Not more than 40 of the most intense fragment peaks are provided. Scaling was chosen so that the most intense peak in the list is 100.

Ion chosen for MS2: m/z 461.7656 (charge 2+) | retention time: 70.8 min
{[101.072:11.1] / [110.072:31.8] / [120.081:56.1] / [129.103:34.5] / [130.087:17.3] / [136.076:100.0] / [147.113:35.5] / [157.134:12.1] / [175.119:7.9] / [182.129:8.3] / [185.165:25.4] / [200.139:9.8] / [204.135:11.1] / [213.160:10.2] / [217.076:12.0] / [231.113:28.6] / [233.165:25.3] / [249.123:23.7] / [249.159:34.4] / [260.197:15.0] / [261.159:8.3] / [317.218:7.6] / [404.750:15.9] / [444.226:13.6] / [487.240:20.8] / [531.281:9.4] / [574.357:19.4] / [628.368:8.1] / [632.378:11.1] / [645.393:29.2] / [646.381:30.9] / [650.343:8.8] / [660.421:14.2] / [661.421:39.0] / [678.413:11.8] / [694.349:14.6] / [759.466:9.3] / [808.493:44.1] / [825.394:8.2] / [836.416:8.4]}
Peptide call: YLESLIGK (probable)
Mods: none; Elemental formula: C43H71N9O13; Intensity explained: 34%; Order not fixed by the main ion series: E3-L5
Annotation: 147.113: y1; 204.135: y2; 317.218: y3; 646.381: y6; 759.466: y7; 129.103: y1-18; 130.087: y1-17; 628.368: y6-18; 249.159: a2; 136.076: immonium Y

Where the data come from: The sample derives from Mus musculus. Digestion: trypsin. Spectra were acquired by HCD fragmentation; the instrument was Q Exactive HF-X.